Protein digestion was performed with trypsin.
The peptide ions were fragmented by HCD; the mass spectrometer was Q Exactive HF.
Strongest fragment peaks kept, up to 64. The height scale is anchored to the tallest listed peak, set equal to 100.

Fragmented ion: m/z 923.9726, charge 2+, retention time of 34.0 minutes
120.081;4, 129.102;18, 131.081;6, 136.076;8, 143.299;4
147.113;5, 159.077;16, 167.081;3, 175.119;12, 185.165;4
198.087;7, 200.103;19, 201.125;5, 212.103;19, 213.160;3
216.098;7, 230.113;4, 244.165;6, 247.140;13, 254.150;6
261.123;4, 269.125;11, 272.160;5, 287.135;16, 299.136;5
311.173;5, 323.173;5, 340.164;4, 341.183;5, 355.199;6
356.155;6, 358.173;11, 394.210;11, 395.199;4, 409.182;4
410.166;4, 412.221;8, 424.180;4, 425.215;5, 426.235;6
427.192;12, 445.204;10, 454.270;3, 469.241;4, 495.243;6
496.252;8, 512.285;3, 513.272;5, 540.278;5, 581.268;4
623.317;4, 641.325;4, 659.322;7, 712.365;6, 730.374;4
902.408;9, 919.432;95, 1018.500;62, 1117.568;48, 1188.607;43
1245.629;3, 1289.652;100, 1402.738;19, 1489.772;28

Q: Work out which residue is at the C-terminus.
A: R = arginine.

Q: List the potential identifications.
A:
* ASAQSITAVVPYYAYSR (firm, 99%)

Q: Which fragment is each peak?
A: 131.081 = a2; 136.076 = imm. Y; 159.077 = b2; 175.119 = y1; 198.087 = int(QS-H2O); 200.103 = int(AQ); 201.125 = int(SI); 212.103 = b3-H2O; 216.098 = int(QS); 230.113 = b3; 254.150 = int(TAV-H2O); 261.123 = int(PY); 269.125 = int(SAQ-H2O); 272.160 = int(TAV); 287.135 = int(SAQ); 340.164 = b4-H2O; 358.173 = b4; 425.215 = y3; 427.192 = b5-H2O; 445.204 = b5; 496.252 = y4; 540.278 = b6-H2O; 641.325 = b7-H2O; 659.322 = y5; 712.365 = b8-H2O; 730.374 = b8; 902.408 = y7-NH3; 919.432 = y7; 1018.500 = y8; 1117.568 = y9; 1289.652 = y11; 1402.738 = y12; 1489.772 = y13